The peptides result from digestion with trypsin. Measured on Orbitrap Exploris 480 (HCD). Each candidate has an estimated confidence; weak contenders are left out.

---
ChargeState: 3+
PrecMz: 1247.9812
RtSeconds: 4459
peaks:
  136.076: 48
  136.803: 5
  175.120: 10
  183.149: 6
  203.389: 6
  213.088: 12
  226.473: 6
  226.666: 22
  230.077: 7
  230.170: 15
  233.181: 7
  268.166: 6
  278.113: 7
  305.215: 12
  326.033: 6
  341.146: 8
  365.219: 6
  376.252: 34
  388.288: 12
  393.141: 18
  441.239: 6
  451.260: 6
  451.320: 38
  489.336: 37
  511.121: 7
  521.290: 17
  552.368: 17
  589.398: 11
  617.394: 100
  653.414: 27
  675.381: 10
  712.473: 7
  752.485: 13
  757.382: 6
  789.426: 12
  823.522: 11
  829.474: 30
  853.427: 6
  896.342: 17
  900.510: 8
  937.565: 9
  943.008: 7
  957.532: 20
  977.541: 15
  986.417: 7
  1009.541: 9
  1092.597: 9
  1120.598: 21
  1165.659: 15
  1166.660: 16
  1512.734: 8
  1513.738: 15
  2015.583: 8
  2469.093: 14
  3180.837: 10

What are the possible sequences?
(+304.21)-AIQPDAGYYNDLVPPIGM(+15.99)LNNPMNAVTTK(+304.21)
Estimated confidence: very high

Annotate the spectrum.
m/z 451.32: y1
m/z 552.37: y2
m/z 653.41: y3
m/z 752.49: y4
m/z 823.52: y5
m/z 937.57: y6
m/z 1165.66: y8
m/z 1009.54: y16++
m/z 376.25: b1
m/z 489.34: b2
m/z 617.39: b3
m/z 829.47: b5
m/z 900.51: b6
m/z 957.53: b7
m/z 1120.60: b8
m/z 1512.73: b11
m/z 977.54: y16-CH4SO++
m/z 589.40: a3
m/z 1092.60: a8
m/z 213.09: internal-PD
m/z 230.08: internal-ND
m/z 268.17: internal-PIG
m/z 278.11: internal-YN
m/z 341.15: internal-QPD
m/z 365.22: internal-PPIG
m/z 393.14: internal-YND
m/z 136.08: immonium Y
m/z 305.22: cleaved tag
m/z 1166.66: y8 isotope

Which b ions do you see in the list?
b1, b2, b3, b5, b6, b7, b8 and b11.

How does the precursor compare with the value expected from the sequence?
Referenced to the computed m/z of 1247.9874, the error is -4.9 ppm.

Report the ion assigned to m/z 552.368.
At m/z 552.368: y2, corresponding to the last 2 residues (TK), charge 1+.

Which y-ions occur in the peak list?
y1, y2, y3, y4, y5, y6, y8 and y16.